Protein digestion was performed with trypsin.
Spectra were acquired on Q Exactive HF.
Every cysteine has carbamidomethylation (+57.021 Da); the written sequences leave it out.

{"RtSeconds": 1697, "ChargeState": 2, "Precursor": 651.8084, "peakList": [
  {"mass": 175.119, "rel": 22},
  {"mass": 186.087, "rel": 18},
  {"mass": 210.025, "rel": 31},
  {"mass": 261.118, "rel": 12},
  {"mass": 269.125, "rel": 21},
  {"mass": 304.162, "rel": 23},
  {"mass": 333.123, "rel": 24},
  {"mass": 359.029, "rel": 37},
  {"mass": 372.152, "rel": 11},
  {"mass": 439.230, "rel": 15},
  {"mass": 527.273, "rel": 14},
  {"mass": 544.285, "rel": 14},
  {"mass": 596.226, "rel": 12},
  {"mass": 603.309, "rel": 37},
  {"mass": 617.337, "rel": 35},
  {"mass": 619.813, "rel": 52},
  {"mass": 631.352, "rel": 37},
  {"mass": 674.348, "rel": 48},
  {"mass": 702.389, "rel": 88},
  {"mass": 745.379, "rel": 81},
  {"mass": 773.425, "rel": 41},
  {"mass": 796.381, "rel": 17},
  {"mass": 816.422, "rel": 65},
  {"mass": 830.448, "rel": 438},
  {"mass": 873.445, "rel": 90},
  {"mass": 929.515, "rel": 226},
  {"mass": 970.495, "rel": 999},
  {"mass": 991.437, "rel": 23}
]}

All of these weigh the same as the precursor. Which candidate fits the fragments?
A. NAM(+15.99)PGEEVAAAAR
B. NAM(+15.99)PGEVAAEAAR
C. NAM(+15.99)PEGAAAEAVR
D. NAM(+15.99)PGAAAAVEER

Selected: D, NAM(+15.99)PGAAAAVEER.

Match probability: 99%
Explained peaks: 175.119 (y1), 186.087 (b2), 269.125 (b3-64), 304.162 (y2), 333.123 (b3), 439.230 (int PGAAAA), 603.309 (y5), 619.813 (p-64(2+)), 674.348 (y6), 745.379 (y7), 816.422 (y8), 873.445 (y9), 970.495 (y10)